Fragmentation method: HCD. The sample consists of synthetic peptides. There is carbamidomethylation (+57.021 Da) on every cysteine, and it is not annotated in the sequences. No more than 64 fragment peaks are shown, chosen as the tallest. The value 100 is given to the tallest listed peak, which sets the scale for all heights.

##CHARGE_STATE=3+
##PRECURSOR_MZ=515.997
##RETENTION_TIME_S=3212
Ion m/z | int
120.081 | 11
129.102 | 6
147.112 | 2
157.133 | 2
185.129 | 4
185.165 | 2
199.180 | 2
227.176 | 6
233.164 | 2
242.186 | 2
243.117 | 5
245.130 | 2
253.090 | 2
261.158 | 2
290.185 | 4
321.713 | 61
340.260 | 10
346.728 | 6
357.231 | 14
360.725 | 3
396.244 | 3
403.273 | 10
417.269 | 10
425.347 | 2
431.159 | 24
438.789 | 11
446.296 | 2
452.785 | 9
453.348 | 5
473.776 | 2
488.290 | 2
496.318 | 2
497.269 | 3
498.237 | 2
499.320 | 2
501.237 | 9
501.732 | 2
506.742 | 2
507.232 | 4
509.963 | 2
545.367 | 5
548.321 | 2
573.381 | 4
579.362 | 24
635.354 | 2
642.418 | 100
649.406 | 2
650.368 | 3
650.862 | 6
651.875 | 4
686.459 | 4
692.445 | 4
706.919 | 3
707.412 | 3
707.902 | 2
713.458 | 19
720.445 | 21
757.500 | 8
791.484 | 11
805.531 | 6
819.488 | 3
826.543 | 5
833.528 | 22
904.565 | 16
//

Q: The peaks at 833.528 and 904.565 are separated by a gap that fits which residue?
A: With a residue mass of 71.037, alanine (A) matches the gap of 71.037.

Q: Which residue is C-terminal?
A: Lysine (K).

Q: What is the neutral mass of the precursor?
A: Evaluating 3 × (m/z − 1.00728) gives 1544.969 Da.

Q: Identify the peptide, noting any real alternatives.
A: IKIFFALAPVVTVK [near certain]

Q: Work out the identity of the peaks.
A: y1 at 147.112, y4 at 446.296, y5 at 545.367, y6 at 642.418, y6²⁺ at 321.713, y7 at 713.458, y7²⁺ at 357.231, y8 at 826.543, b2 at 242.186, b5 at 649.406, b6 at 720.445, b6²⁺ at 360.725, b7 at 833.528, b7²⁺ at 417.269, b8 at 904.565, b8²⁺ at 452.785, y1-H2O at 129.102, a6 at 692.445, a7 at 805.531, internal AL-CO at 157.133, internal AL at 185.129, internal IF-CO at 233.164, internal IF at 261.158, imm F at 120.081

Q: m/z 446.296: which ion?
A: m/z 446.296, ion y4, the last 4 residues (VTVK), charge 1+.

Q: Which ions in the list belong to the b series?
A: b2, b5, b6, b7 and b8.

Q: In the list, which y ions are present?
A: y1, y4, y5, y6, y7 and y8.